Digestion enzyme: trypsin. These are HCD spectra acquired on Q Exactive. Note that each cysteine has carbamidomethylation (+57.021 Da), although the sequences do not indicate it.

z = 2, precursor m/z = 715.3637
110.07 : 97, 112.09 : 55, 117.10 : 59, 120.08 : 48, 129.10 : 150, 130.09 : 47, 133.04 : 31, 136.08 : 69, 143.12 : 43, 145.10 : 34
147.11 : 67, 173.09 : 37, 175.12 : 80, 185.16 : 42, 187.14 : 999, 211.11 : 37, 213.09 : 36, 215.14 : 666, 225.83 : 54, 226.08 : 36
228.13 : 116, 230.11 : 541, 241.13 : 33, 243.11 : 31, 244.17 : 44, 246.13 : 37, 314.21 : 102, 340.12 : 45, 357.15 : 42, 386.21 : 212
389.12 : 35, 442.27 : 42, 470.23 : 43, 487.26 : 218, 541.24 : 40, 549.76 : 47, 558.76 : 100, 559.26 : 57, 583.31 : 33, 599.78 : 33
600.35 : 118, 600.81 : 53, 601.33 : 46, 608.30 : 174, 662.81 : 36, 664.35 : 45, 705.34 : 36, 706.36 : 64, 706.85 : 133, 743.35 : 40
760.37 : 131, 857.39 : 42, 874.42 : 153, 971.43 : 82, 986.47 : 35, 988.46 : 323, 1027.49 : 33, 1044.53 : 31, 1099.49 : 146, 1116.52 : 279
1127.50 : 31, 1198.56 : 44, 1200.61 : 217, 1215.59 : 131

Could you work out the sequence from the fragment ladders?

The neutral mass is 1428.713 Da for the 2+ precursor at m/z 715.3637.

y series from the C-terminal end, starting value H2O + H+ (19.018):
y2 230.11: +211.09 = a gap, perhaps N + P
y3 386.21: +156.10 = R
y4 487.26: +101.05 = T
y5 600.35: +113.09 = L/I
y6 760.37: +160.02 = C(+57.02)
y7 874.42: +114.05 = N
y8 988.46: +114.04 = N
y9 1116.52: +128.06 = Q
y10 1215.59: +99.07 = V
The last y ion falls 214.13 short of MH+, which corresponds to a gap, perhaps L/I + T

The b ladder begins at 1.007 (a proton) and is read from the N-terminus:
b2 215.14: +214.13 = a gap, perhaps L/I + T
b3 314.21: +99.07 = V
b4 442.27: +128.06 = Q
b(n) 1200.61: +758.34 = an open gap
The whole peptide (MH+ - H2O) lies 211.10 above the last b ion, matching a gap, perhaps N + P

Together the steps give <214.13>VQNNCLTR<211.09>, with each open stretch written as its mass. L is written for L/I.

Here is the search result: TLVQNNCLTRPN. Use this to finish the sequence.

TL weighs 214.132, for the gap of 214.13.
PN weighs 211.096, for the gap of 211.09.
Total: 1428.714 Da calculated, 1428.713 Da from the precursor.

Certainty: secure
Fragment ions: 112.09: Imm-R-NH3; 133.04: Imm-C(cam); 187.14: a(2); 213.09: y(2)-NH3; 215.14: b(2); 228.13: int VQ; 230.11: y(2); 243.11: int QN; 314.21: b(3); 357.15: int QNN; 386.21: y(3); 389.12: int NNC; 442.27: b(4); 470.23: y(4)-NH3; 487.26: y(4); 549.76: y(9)-H2O(2+); 558.76: y(9)(2+); 583.31: y(5)-NH3; 599.78: y(10)-NH3(2+); 600.35: y(5); 600.81: b(10)(2+); 608.30: y(10)(2+); 706.36: parent-H2O(2+); 706.85: parent-NH3(2+); 743.35: y(6)-NH3; 760.37: y(6); 857.39: y(7)-NH3; 874.42: y(7); 971.43: y(8)-NH3; 988.46: y(8); 1027.49: b(9)-NH3; 1099.49: y(9)-NH3; 1116.52: y(9); 1198.56: y(10)-NH3; 1200.61: b(10); 1215.59: y(10)